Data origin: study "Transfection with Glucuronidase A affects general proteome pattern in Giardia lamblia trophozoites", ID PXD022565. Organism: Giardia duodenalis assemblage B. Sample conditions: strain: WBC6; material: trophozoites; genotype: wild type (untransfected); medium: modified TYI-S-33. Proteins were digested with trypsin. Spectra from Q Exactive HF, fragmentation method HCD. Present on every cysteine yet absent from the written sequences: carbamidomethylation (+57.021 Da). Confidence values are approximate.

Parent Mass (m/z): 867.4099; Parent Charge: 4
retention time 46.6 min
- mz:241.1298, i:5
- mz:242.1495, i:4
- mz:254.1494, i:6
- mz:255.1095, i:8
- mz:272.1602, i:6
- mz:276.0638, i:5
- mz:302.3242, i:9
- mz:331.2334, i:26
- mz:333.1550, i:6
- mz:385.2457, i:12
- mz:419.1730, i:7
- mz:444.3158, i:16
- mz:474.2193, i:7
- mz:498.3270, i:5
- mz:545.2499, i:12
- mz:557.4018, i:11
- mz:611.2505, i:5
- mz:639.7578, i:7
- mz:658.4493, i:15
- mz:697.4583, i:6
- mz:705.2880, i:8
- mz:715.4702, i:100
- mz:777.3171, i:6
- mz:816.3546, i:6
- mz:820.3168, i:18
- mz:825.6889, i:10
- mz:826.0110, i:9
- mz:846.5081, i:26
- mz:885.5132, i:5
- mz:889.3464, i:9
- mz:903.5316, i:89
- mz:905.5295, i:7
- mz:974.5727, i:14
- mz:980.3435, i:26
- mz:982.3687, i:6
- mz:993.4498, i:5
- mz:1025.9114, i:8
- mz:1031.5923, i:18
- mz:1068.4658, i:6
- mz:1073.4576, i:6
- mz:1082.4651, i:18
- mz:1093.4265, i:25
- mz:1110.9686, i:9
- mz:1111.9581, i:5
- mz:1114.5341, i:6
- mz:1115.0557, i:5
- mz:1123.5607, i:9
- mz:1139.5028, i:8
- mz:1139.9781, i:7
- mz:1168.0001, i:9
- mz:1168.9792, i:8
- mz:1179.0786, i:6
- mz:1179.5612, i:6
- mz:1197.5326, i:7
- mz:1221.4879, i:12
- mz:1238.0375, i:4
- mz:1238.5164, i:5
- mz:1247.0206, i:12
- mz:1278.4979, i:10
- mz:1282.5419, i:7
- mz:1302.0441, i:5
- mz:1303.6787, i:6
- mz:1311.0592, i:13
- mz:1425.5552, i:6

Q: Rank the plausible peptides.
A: {"KESEACDCLQGFQICHSLGGGTGAGMGTLLIAK": "firm, 99%"}

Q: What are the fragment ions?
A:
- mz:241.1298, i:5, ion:?
- mz:242.1495, i:4, ion:LQ internal
- mz:254.1494, i:6, ion:GTL-H2O internal
- mz:255.1095, i:8, ion:?
- mz:272.1602, i:6, ion:GTL internal
- mz:276.0638, i:5, ion:CD internal
- mz:302.3242, i:9, ion:?
- mz:331.2334, i:26, ion:y3
- mz:333.1550, i:6, ion:QGF internal
- mz:385.2457, i:12, ion:GTLL internal
- mz:419.1730, i:7, ion:?
- mz:444.3158, i:16, ion:y4
- mz:474.2193, i:7, ion:b4
- mz:498.3270, i:5, ion:?
- mz:545.2499, i:12, ion:b5
- mz:557.4018, i:11, ion:y5
- mz:611.2505, i:5, ion:b10++
- mz:639.7578, i:7, ion:b11++
- mz:658.4493, i:15, ion:y6
- mz:697.4583, i:6, ion:y7-H2O
- mz:705.2880, i:8, ion:b6
- mz:715.4702, i:100, ion:y7
- mz:777.3171, i:6, ion:b13++
- mz:816.3546, i:6, ion:?
- mz:820.3168, i:18, ion:b7
- mz:825.6889, i:10, ion:?
- mz:826.0110, i:9, ion:?
- mz:846.5081, i:26, ion:y8
- mz:885.5132, i:5, ion:y9-H2O
- mz:889.3464, i:9, ion:?
- mz:903.5316, i:89, ion:y9
- mz:905.5295, i:7, ion:?
- mz:974.5727, i:14, ion:y10
- mz:980.3435, i:26, ion:b8
- mz:982.3687, i:6, ion:?
- mz:993.4498, i:5, ion:?
- mz:1025.9114, i:8, ion:b17++
- mz:1031.5923, i:18, ion:y11
- mz:1068.4658, i:6, ion:?
- mz:1073.4576, i:6, ion:b18-H2O++
- mz:1082.4651, i:18, ion:b18++
- mz:1093.4265, i:25, ion:b9
- mz:1110.9686, i:9, ion:b19++
- mz:1111.9581, i:5, ion:?
- mz:1114.5341, i:6, ion:?
- mz:1115.0557, i:5, ion:y23-NH3++
- mz:1123.5607, i:9, ion:y23++
- mz:1139.5028, i:8, ion:b20++
- mz:1139.9781, i:7, ion:?
- mz:1168.0001, i:9, ion:b21++
- mz:1168.9792, i:8, ion:?
- mz:1179.0786, i:6, ion:y24-NH3++
- mz:1179.5612, i:6, ion:?
- mz:1197.5326, i:7, ion:?
- mz:1221.4879, i:12, ion:b10
- mz:1238.0375, i:4, ion:b23-H2O++
- mz:1238.5164, i:5, ion:b23-NH3++
- mz:1247.0206, i:12, ion:b23++
- mz:1278.4979, i:10, ion:b11
- mz:1282.5419, i:7, ion:b24++
- mz:1302.0441, i:5, ion:b25-H2O++
- mz:1303.6787, i:6, ion:y15
- mz:1311.0592, i:13, ion:b25++
- mz:1425.5552, i:6, ion:b12

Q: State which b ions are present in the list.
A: b4, b5, b6, b7, b8, b9, b10, b11, b12, b13, b17, b18, b19, b20, b21, b23, b24 and b25.

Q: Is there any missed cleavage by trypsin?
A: The count is 1, after K1.

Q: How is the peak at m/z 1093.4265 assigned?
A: m/z 1093.4265 is due to b9, that is, the first 9 residues (KESEACDCL), charge 1+.